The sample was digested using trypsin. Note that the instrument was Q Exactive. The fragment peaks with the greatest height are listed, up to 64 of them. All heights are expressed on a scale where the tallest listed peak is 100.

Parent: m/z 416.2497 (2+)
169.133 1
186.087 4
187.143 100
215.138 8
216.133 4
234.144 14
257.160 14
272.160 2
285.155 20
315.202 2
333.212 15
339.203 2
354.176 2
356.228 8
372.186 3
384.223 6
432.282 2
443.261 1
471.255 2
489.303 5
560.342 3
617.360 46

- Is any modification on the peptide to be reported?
  No reportable modification.

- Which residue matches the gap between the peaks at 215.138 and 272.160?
  Observed 57.022, residue mass 57.021, matched to glycine (G).

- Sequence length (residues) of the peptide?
  It has 9 residues.

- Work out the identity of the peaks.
  234.144 is y2; 333.212 is y3; 432.282 is y4; 489.303 is y5; 560.342 is y6; 617.360 is y7; 215.138 is b2; 272.160 is b3; 216.133 is y2-H2O; 315.202 is y3-H2O; 187.143 is a2; 186.087 is int GAG; 285.155 is int GAGV

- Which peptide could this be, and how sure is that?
  1. TIGAGVVSK: 0.99